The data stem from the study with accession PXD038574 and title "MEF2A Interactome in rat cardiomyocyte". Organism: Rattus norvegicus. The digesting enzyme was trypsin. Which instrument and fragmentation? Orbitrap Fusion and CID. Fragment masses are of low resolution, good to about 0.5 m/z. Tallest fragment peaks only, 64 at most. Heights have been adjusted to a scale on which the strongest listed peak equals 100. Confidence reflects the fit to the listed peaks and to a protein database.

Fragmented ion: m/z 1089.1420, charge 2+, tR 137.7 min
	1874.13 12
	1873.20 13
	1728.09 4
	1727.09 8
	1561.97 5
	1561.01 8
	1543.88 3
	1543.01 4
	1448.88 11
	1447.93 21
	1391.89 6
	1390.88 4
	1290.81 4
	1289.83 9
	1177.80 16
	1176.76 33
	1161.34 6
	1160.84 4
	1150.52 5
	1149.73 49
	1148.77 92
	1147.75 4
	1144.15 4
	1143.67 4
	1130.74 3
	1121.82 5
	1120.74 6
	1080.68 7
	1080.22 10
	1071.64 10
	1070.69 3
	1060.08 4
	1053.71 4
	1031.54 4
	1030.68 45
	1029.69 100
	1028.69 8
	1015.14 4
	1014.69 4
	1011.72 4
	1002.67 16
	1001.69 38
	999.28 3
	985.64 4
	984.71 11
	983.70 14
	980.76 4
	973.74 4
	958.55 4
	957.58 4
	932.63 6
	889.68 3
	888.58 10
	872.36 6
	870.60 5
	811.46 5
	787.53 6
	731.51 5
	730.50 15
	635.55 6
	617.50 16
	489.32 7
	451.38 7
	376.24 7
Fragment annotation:
451.38 y(1) +K[iTRAQ8plex]
635.55 y(3) +AL
932.63 y(6) +PAE
1029.69 y(7) +P
1176.76 y(8) +F
1289.83 y(9) +L
1390.88 y(10) +T
1447.93 y(11) +G
1561.01 y(12) +L
376.24 b(1) +[iTRAQ8plex]-A
489.32 b(2) +L
617.50 b(3) +Q
730.50 b(4) +L
787.53 b(5) +G
888.58 b(6) +T
1001.69 b(7) +L
1148.77 b(8) +F
1727.09 b(14)
1011.72 y(7)-H2O
870.60 b(6)-H2O
983.70 b(7)-H2O
1130.74 b(8)-H2O
973.74 a(7)
1120.74 a(8)
1080.22 prec-H2O(2+)
731.51 b(4) 13C
889.68 b(6) 13C
1002.67 b(7) 13C
1030.68 y(7) 13C
1149.73 b(8) 13C
1177.80 y(8) 13C
1290.81 y(9) 13C
1448.88 y(11) 13C
1561.97 y(12) 13C
1728.09 b(14) 13C
Best match: [iTRAQ8plex]-ALQLGTLFPPAEALK[iTRAQ8plex], 99%
Modified residues: an iTRAQ 8-plex tag on the N-terminus and an iTRAQ 8-plex tag on K15
Bonds covered: 11 of 14
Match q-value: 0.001
From protein: Enoyl-CoA delta isomerase 1, mitochondrial (Eci1, P23965)
Protein positions: 192-206
Species: Rattus norvegicus
Observed mass: 2176.269 Da
Stretches of unproven order: P10-E12, A13-L14